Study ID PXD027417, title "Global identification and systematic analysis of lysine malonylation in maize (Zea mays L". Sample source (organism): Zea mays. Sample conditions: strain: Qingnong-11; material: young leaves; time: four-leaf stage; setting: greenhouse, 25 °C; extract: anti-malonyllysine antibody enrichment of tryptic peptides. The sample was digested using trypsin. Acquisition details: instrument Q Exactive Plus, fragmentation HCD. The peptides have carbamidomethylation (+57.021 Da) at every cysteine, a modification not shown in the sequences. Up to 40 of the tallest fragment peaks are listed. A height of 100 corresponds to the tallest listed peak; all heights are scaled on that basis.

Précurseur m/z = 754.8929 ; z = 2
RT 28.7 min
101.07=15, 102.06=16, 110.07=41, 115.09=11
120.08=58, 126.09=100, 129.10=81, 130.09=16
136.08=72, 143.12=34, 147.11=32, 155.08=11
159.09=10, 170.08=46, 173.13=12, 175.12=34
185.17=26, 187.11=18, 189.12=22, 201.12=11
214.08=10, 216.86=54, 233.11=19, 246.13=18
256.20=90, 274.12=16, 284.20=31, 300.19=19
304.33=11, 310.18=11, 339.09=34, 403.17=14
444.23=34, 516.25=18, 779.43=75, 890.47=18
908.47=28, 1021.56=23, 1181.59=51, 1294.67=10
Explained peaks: 102.06 Imm-E; 120.08 Imm-F; 129.10 y(1)-H2O; 130.09 y(1)-NH3; 147.11 y(1); 187.11 a(1); 300.19 a(2); 310.18 b(2)-H2O; 403.17 internal CLE; 516.25 internal LCLE; 779.43 y(7); 890.47 y(8)-H2O; 908.47 y(8); 1021.56 y(9); 1181.59 y(10); 1294.67 y(11)
ID: K(+86.00)LCLEPTSFTVK
Estimated probability: 99%
Precursor mass error: +8.0 ppm | Explained intensity: 39% | Bond coverage: 6 of 11 | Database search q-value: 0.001 | Precursor neutral mass: 1507.771 Da